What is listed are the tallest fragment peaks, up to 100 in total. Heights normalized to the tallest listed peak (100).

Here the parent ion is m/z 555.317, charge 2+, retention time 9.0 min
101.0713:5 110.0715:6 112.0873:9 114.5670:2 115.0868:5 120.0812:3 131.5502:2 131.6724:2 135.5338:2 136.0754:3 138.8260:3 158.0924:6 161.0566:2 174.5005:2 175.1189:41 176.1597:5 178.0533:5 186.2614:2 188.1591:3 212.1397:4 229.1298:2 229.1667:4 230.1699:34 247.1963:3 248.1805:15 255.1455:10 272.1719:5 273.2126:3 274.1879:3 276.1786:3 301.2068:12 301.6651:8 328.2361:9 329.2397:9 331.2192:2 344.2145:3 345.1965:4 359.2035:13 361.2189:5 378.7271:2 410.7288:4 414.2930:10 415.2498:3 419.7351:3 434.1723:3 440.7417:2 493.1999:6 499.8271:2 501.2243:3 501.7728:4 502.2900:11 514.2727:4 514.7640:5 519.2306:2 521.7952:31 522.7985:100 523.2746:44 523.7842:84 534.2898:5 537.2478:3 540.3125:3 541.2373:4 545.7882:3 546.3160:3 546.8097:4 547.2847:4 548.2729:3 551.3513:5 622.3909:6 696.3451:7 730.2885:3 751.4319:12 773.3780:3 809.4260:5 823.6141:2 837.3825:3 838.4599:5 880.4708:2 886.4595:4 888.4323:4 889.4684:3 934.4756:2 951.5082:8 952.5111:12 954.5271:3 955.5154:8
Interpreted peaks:
m/z 175.1189: y1 +R
m/z 272.1719: y2 +P
m/z 359.2035: y3 +S
m/z 696.3451: y6 +HAE
m/z 809.4260: y7 +I
m/z 301.2068: b1 +(+229.16)-A
m/z 414.2930: b2 +I
m/z 551.3513: b3 +H
m/z 622.3909: b4 +A
m/z 751.4319: b5 +E
m/z 838.4599: b6 +S
m/z 419.7351: b6++
m/z 158.0924: y1-NH3
m/z 255.1455: y2-NH3
m/z 410.7288: b6-H2O++
m/z 273.2126: a1
m/z 546.3160: precursor-H2O++
m/z 546.8097: precursor-NH3++
m/z 110.0715: Imm-H
m/z 112.0873: Imm-R-NH3
m/z 230.1699: tag ion
Putative peptide: (+229.16)-AIHAESPR (0.99)
Modifications: a TMT 6/10/11-plex tag on the N-terminus
Theoretical neutral mass: 1108.6192 Da
Matched intensity: 29%

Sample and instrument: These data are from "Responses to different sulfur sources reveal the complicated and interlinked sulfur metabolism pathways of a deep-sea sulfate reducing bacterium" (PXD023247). Sample from Oceanidesulfovibrio marinus. Experimental condition: run type: fraction series; strain: CS1; material: cells. enzyme=trypsin. Instrument and fragmentation method: Q Exactive Plus, HCD.